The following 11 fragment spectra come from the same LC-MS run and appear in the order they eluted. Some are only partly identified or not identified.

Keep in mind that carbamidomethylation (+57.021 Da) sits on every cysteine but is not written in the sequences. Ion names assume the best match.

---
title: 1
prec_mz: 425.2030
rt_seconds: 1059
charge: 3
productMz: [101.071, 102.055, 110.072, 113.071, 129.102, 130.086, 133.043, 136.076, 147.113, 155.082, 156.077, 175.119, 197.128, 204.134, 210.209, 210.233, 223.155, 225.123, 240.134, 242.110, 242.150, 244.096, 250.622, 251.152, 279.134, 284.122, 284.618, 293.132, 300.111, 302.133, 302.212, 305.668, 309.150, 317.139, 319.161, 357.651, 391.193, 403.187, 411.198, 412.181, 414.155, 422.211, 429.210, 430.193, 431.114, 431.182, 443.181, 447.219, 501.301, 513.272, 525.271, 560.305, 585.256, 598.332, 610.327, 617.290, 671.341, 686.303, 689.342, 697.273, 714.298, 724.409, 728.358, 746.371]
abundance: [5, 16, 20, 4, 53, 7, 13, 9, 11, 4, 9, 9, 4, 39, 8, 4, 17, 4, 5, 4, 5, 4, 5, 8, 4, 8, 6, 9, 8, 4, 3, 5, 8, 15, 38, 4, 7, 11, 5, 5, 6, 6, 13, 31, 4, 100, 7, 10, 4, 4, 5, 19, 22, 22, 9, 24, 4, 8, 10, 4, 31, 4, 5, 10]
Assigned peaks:
147.113,y1+ +K
204.134,y2+ +G
319.161,y3+ +N(deam)
447.219,y4+ +Q
560.305,y5+ +L
689.342,y6+ +E
746.371,y7+ +G
422.211,y8++ +P
317.139,b2+ +CR
431.182,b3+ +N
585.256,b5+ +PG
293.132,b5++
714.298,b6+ +E
357.651,b6++
129.102,y1-H2O+
130.086,y1-NH3+
302.133,y3-NH3+
429.210,y4-H2O+
430.193,y4-NH3+
671.341,y6-H2O+
728.358,y7-H2O+
300.111,b2-NH3+
414.155,b3-NH3+
284.618,b5-NH3++
697.273,b6-NH3+
133.043,a1+
403.187,a3+
686.303,a6+
155.082,int(PG)
242.150,int(LQ)
284.122,int(PGE)
101.071,immonium Q
102.055,immonium E
Peptide call: CRNPGELQN(deam)GK
Probability: 0.99
Elemental formula: C50H84N18O19S; Precursor error: -0.7 ppm; Share of listed intensity explained: 70%; Cleavages seen: 9 of 10; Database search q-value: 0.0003; Residues the ladder does not order: C1-R2

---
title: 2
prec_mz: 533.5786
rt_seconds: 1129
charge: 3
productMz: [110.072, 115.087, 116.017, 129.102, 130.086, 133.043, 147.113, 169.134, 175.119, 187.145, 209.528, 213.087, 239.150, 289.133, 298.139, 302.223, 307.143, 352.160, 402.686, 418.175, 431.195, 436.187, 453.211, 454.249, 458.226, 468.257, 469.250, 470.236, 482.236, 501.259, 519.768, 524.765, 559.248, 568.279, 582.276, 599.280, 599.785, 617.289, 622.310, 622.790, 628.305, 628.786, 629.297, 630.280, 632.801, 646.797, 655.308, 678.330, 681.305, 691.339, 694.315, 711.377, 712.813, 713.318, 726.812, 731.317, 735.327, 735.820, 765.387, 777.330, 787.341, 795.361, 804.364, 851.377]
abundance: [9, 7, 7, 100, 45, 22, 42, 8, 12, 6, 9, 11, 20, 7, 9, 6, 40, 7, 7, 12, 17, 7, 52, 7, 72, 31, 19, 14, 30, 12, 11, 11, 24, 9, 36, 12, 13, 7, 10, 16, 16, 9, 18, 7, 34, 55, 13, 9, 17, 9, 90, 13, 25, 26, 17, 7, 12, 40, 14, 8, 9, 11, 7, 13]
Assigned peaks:
147.113,y1+ +K
307.143,y2+ +C
436.187,y3+ +E
804.364,y6+ +PRD
402.686,y6++
453.211,y7++ +T
559.248,y9++ +PD
458.226,y11+++ +VR
482.236,b4+
694.315,b6+ +PD
795.361,b7+ +T
524.765,b9++ +PR
582.276,b10++ +D
646.797,b11++ +E
726.812,b12++ +C
129.102,y1-H2O+
130.086,y1-NH3+
289.133,y2-H2O+
418.175,y3-H2O+
787.341,y6-NH3+
628.786,y10-NH3++
298.139,a3+
213.087,int(PD)
468.257,int(VRPD)
470.236,int(RPDT)
133.043,immonium C(cam)
Peptide call: ED(-h2o)VRPDTPRDECK
Probability: 0.55
Alternative assignments: E(-h2o)DVRPDTPRDECK (prob. 0.20); EDVRPD(-h2o)TPRDECK (prob. 0.10); other (prob. 0.15)
Same sequence; the site is what is uncertain.

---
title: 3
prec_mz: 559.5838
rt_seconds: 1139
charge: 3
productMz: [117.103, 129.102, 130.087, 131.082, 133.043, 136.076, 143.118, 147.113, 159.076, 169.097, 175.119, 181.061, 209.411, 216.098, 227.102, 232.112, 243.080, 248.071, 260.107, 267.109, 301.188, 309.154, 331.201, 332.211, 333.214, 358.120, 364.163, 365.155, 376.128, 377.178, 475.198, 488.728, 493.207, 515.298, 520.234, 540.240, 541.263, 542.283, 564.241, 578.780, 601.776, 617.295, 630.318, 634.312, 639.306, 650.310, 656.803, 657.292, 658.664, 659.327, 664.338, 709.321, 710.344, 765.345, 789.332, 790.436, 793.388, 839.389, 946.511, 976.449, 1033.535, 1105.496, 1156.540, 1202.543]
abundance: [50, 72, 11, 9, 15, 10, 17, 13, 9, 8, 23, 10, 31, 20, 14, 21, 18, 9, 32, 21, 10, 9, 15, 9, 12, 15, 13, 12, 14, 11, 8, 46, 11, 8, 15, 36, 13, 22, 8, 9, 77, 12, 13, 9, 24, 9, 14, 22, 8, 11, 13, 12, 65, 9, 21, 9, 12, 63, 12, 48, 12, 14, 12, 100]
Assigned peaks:
175.119,y1+ +R
377.178,y3+ +S(fo)S
540.240,y4+ +Y
639.306,y5+ +V
710.344,y6+ +A
839.389,y7+ +E
976.449,y8+ +H
488.728,y8++
1105.496,y9+ +E
1202.543,y10+ +P
601.776,y10++
709.321,y12++ +SQ
789.332,y13++ +C
260.107,b2+ +VC
475.198,b4+ +SQ
656.803,y11-H2O++
657.292,y11-NH3++
232.112,a2+
216.098,int(SQ)
227.102,int(PE)
248.071,int(CS)
267.109,int(EH)
358.120,int(CSQ-H2O)
364.163,int(PEH)
376.128,int(CSQ)
493.207,int(PEHE)
564.241,int(PEHEA)
133.043,immonium C(cam)
136.076,immonium Y
Peptide call: VCSQPEHEAVYS(fo)SR
Probability: 0.45
Alternative assignments: VCSQPEHEAVYSS(fo)R (prob. 0.45)
Same sequence; the site is what is uncertain.

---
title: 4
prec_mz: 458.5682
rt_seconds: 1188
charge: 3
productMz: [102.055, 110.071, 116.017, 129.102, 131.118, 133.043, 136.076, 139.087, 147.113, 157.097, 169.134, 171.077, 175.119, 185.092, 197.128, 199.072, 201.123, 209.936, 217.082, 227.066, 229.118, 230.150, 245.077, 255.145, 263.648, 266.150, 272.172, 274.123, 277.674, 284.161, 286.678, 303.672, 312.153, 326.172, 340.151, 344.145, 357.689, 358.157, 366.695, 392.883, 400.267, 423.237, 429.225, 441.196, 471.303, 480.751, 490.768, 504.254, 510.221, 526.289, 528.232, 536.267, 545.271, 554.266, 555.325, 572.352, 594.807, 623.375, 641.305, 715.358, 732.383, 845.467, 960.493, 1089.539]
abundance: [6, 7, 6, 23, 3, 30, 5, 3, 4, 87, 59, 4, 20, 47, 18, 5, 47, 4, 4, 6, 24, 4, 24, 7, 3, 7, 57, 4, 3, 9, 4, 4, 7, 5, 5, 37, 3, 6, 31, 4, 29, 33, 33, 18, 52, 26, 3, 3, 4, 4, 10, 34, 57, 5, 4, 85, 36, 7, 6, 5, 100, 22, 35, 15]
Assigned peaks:
147.113,y1+ +K
732.383,y6+
366.695,y6++
845.467,y7+ +L
423.237,y7++
960.493,y8+ +D
480.751,y8++
641.305,b5+
129.102,y1-H2O+
715.358,y6-NH3+
357.689,y6-H2O++
312.153,b5-H2O++
344.145,int(DLD)
110.071,immonium H
Peptide call: HM(ox)KDLDNDLKK with an M+1 precursor
Probability: 0.25
Alternative assignments: other (prob. 0.75)

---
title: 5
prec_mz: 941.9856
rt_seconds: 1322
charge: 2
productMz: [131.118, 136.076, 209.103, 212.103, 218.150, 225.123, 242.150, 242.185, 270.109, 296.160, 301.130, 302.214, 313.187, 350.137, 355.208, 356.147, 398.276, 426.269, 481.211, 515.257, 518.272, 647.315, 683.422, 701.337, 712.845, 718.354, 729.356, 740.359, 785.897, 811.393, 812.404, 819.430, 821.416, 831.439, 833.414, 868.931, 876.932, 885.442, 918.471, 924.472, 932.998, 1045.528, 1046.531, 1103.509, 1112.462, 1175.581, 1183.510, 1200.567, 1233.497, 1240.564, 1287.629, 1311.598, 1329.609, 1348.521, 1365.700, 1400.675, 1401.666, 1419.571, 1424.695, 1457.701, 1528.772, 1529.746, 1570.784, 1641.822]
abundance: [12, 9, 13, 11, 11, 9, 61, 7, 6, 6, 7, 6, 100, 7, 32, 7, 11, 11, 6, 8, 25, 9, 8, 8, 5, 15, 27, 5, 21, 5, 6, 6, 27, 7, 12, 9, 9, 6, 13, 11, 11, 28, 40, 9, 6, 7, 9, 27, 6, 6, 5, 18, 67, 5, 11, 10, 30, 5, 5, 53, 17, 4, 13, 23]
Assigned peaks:
218.150,y2+ +AK
355.208,y3+ +H
518.272,y4+ +Y
647.315,y5+ +E
718.354,y6+ +A
831.439,y7+ +L
918.471,y8+ +S
1046.531,y10+ +GA
1200.567,y12+ +D(-h2o)G
1329.609,y13+ +E
1457.701,y14+ +K
729.356,y14++
1570.784,y15+ +L
785.897,y15++
1641.822,y16+ +A
821.416,y16++
885.442,y17++ +Q
242.150,b2+ +LQ
313.187,b3+ +A
426.269,b4+ +L
1365.700,b14+
1528.772,b15+ +Y
833.414,b16++ +H
868.931,b17++ +A
515.257,y10-NH3++
1311.598,y13-H2O+
812.404,y16-H2O++
876.932,y17-NH3++
225.123,b2-NH3+
296.160,b3-NH3+
819.430,b8-H2O+
398.276,a4+
209.103,int(HA)
242.185,int(LK)
301.130,int(YH)
136.076,immonium Y
Peptide call: LQALKED(-h2o)GGASLAEYHAK
Probability: 0.80
Alternative assignments: other (prob. 0.20)

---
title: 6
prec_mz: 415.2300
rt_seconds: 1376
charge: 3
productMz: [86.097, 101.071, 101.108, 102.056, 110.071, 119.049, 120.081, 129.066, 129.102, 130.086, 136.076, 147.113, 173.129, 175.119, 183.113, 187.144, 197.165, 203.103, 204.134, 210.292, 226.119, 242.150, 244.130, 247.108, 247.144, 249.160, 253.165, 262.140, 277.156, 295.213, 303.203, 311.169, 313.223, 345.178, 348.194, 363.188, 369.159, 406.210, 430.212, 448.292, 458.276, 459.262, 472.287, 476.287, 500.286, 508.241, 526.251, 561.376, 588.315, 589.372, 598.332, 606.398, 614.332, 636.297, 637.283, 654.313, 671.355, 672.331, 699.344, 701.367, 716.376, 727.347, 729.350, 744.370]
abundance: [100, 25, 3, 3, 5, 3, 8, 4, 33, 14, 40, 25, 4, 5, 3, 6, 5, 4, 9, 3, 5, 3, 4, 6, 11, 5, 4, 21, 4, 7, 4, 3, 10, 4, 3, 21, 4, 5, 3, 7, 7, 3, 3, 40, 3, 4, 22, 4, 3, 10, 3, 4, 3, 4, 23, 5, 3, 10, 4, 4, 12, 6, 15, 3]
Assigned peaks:
147.113,y1+ +K
262.140,y2+ +D
363.188,y3+ +T
526.251,y4+ +Y
654.313,y5+ +Q
313.223,b3+ +KAL
476.287,b4+ +Y
589.372,b5+ +L
129.102,y1-H2O+
130.086,y1-NH3+
244.130,y2-H2O+
345.178,y3-H2O+
508.241,y4-H2O+
636.297,y5-H2O+
637.283,y5-NH3+
183.113,b2-NH3+
295.213,b3-H2O+
458.276,b4-H2O+
459.262,b4-NH3+
101.108,a1+
448.292,a4+
561.376,a5+
242.150,int(LQ)
249.160,int(LY-CO)
277.156,int(LY)
348.194,int(ALY)
86.097,immonium L/I
101.071,immonium Q
136.076,immonium Y
Peptide call: KALYLQYTDK with an M+1 precursor
Probability: 0.99
Elemental formula: C58H91N13O17; Share of listed intensity explained: 72%; Cleavages seen: 7 of 9; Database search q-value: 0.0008; Residues the ladder does not order: K1-L3

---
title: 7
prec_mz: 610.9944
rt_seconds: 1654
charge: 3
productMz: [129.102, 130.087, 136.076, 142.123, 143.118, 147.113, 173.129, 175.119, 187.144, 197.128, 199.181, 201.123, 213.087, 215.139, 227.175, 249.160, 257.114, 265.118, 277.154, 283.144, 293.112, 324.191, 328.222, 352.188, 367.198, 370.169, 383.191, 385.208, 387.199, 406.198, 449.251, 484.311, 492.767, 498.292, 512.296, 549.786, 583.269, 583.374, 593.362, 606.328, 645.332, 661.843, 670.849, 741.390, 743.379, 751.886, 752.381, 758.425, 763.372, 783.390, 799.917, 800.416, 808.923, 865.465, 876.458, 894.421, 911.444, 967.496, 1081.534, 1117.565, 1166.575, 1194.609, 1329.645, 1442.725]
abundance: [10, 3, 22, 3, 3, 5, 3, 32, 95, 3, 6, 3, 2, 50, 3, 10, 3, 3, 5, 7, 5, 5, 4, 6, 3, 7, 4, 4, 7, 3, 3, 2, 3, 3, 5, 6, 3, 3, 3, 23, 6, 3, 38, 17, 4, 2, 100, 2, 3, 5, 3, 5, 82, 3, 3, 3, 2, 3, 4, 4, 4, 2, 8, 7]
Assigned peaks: no assignments
Peptide call: unknown

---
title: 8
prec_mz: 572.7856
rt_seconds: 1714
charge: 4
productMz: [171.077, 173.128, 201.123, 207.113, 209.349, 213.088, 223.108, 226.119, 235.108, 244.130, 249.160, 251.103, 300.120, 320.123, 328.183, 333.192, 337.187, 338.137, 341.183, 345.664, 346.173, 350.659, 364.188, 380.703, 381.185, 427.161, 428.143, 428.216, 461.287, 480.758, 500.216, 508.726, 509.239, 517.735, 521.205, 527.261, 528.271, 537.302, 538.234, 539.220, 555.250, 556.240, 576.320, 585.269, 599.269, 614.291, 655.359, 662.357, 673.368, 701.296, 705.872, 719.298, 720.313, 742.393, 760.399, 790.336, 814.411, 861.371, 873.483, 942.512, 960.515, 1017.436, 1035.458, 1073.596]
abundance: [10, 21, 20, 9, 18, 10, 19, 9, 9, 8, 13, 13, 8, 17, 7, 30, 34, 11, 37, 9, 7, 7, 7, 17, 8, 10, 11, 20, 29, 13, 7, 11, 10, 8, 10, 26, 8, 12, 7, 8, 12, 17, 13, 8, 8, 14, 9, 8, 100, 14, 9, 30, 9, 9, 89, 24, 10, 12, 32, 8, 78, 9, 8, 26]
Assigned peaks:
333.192,y2+ +WK
461.287,y3+ +K
673.368,y5+ +PD
337.187,y5++
760.399,y6+ +S
380.703,y6++
873.483,y7+ +L
960.515,y8+ +S
480.758,y8++
1073.596,y9+ +L
537.302,y9++
662.357,y11++ +SY
705.872,y12++ +S
655.359,y5-H2O+
328.183,y5-H2O++
742.393,y6-H2O+
942.512,y8-H2O+
427.161,b4-H2O+
428.143,b4-NH3+
555.250,b5-H2O+
556.240,b5-NH3+
719.298,b6-NH3+
790.336,b7-NH3+
861.371,b8-NH3+
517.735,b10-H2O++
173.128,int(LS-CO)
201.123,int(LS)
207.113,int(YA-CO)
213.088,int(PD)
223.108,int(SY-CO)
235.108,int(YA)
244.130,int(DK)
251.103,int(SY)
300.120,int(SPD)
320.123,int(SSY-H2O)
338.137,int(SSY)
341.183,int(PDK)
346.173,int(SYL-H2O)
364.188,int(SYL)
428.216,int(SPDK)
527.261,int(PDKW)
Peptide call: QSN(deam)NKYAASSYLSLSPDKWK
Probability: 0.60
Alternative assignments: QSNN(deam)KYAASSYLSLSPDKWK (prob. 0.35)
Same sequence; the site is what is uncertain.

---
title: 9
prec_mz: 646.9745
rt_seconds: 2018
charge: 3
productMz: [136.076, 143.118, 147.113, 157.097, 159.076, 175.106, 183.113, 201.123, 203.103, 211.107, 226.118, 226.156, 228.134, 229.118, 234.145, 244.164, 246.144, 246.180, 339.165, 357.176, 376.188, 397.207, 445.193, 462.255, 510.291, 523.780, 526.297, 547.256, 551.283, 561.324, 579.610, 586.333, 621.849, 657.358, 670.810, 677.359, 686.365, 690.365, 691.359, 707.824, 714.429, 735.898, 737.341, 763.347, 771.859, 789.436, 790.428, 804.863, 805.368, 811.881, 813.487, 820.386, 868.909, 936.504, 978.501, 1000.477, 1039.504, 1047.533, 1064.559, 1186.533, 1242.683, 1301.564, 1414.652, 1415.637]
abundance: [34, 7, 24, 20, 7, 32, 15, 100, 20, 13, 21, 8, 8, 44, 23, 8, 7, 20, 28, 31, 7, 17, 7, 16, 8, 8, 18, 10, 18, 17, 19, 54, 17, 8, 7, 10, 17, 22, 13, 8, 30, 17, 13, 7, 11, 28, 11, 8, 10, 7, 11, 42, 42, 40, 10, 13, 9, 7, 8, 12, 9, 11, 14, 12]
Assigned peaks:
147.113,y1+ +K
234.145,y2+ +S
510.291,y4+ +LY
657.358,y5+ +F
978.501,y8+ +GTY
547.256,y9++ +D
1301.564,y11+ +D(na)A
1414.652,y12+ +L
707.824,y12++
771.859,y13++ +Q
820.386,y14++ +P
868.909,y15++ +P
579.610,y15+++
203.103,b2+ +TT
397.207,b4+ +PP
763.347,y13-NH3++
811.881,y14-NH3++
175.106,a2+
136.076,immonium Y
Peptide call: TTPPQLDADGTYFLYSK plus a sodium ion in place of a proton (+21.982 Da), site not determined
Probability: 0.90

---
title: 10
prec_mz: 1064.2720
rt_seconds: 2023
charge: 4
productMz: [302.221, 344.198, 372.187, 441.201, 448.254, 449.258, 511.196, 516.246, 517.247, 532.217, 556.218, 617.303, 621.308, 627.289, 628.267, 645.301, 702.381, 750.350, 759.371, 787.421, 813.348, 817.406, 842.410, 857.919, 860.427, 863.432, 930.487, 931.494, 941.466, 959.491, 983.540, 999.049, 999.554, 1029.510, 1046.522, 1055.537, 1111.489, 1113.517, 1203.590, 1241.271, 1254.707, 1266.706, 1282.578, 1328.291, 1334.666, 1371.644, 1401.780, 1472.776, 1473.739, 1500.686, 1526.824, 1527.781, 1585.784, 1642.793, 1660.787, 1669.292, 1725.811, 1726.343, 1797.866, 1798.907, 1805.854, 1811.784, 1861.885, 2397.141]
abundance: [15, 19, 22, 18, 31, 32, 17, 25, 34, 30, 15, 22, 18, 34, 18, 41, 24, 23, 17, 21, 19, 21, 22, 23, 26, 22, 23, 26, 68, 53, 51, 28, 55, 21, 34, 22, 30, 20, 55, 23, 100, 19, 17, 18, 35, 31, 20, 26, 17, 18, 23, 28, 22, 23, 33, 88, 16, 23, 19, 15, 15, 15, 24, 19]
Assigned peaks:
702.381,y6+
817.406,y7+ +D
930.487,y8+ +L
1254.707,y11+ +PVK
1401.780,y12+ +F
1334.666,y24++
1203.590,y32+++
1241.271,y33+++ +L
372.187,b4+
532.217,b5+ +C
645.301,b6+ +L
1055.537,y19-H2O++
627.289,b6-H2O+
344.198,int(FPV)
441.201,int(PDLD)
931.494,y8+ isotope
Peptide call: GSVQCLPDLDDEKKPEDAQENSPVEAFPVKLDLTTDPR with an M+1 precursor
Probability: 0.60
Alternative assignments: other (prob. 0.40)

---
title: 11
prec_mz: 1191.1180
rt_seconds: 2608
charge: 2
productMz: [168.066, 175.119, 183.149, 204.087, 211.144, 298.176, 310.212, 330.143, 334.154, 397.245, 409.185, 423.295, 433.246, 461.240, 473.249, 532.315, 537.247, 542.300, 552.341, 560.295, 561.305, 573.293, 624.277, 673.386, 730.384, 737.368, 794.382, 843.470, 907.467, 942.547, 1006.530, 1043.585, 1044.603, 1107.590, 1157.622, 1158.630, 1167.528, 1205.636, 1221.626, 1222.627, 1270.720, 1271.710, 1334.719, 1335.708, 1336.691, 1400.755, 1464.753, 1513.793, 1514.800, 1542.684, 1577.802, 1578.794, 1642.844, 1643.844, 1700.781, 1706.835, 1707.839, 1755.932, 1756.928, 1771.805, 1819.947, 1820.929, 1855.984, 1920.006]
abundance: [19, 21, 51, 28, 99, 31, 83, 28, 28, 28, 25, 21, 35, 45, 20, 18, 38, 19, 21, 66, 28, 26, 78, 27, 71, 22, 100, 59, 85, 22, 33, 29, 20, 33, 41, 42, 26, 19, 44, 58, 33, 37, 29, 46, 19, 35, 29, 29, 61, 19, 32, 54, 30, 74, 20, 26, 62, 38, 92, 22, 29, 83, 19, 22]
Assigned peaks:
175.119,y1+ +R
409.185,y3+ +SM(ox)
537.247,y5+ +GA
624.277,y6+ +S
737.368,y7+ +L
794.382,y8+ +G
907.467,y9+ +L
1006.530,y10+ +V
1107.590,y11+ +T
1221.626,y12+ +N
1334.719,y13+ +L
1577.802,y15+ +NE
1706.835,y16+ +E
1819.947,y17+ +L
461.240,b4+
673.386,b6+ +VL
1642.844,b15+
1755.932,b16+ +L
473.249,y5-CH4SO+
730.384,y8-CH4SO+
843.470,y9-CH4SO+
1043.585,y11-CH4SO+
1157.622,y12-CH4SO+
1270.720,y13-CH4SO+
1513.793,y15-CH4SO+
330.143,b3-H2O+
542.300,b5-H2O+
433.246,a4+
298.176,int(SPL)
310.212,int(PLV)
397.245,int(SPLV)
423.295,int(PLVL)
552.341,int(PLVLE)
1158.630,y12-CH4SO+ isotope
1222.627,y12+ isotope
1514.800,y15-CH4SO+ isotope
1578.794,y15+ isotope
1643.844,b15+ isotope
1707.839,y16+ isotope
1756.928,b16+ isotope
Peptide call: YSPLVLENELNTVLGLSGASM(ox)R with an M+2 precursor
Probability: 0.95
Elemental formula: C103H171N27O35S; Share of listed intensity explained: 68%; Cleavages seen: 15 of 21; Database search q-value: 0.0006; Residues the ladder does not order: Y1-L4, N8-E9, G18-A19, S20-M21

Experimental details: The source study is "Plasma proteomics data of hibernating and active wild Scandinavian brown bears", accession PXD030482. Origin (species): Ursus arctos arctos. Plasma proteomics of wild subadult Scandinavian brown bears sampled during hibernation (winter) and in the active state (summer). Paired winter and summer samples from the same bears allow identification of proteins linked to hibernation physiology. Experimental condition: material: blood plasma (EDTA); extract: 50K MWCO filter permeate. Digestion of the proteins employed trypsin. These are HCD spectra acquired on Q Exactive HF.